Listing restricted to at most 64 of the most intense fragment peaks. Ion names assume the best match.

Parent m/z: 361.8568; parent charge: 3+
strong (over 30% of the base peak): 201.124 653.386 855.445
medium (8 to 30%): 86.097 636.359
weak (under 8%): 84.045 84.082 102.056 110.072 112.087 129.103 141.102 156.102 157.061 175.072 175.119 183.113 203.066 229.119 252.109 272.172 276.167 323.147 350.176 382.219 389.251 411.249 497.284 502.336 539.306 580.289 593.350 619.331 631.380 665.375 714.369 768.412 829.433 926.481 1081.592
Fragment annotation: {"175.119": "y1 +R", "272.172": "y2 +P", "653.386": "y5 +PQR", "768.412": "y6 +D", "855.445": "y7 +S", "229.119": "b2 +DI", "411.249": "y3-NH3", "539.306": "y4-NH3", "636.359": "y5-NH3", "201.124": "a2", "175.072": "internal-SD-CO", "203.066": "internal-SD", "382.219": "internal-PQR", "84.045": "Q-NH3 immonium", "86.097": "L/I immonium", "112.087": "R-NH3 immonium"}
Call: DISDPQRPR [confident, 98%]
Theoretical neutral mass: 1082.5469 Da
Precursor mass error: +1.6 ppm
Bonds covered: 5 of 8
Source protein: Methanethiol oxidase (SELENBP1, Q13228)
Protein positions: 336-344
Precursor neutral mass: 1082.549 Da
Residues whose order the peaks leave open: D1-I2, P5-R7

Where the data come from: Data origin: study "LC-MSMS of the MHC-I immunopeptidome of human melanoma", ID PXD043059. Origin (species): Homo sapiens. Sample conditions: extract: MHC class I immunoprecipitated peptides. The peptides under study were measured in the absence of a protease digestion step. The mass spectrometer was orbitrap.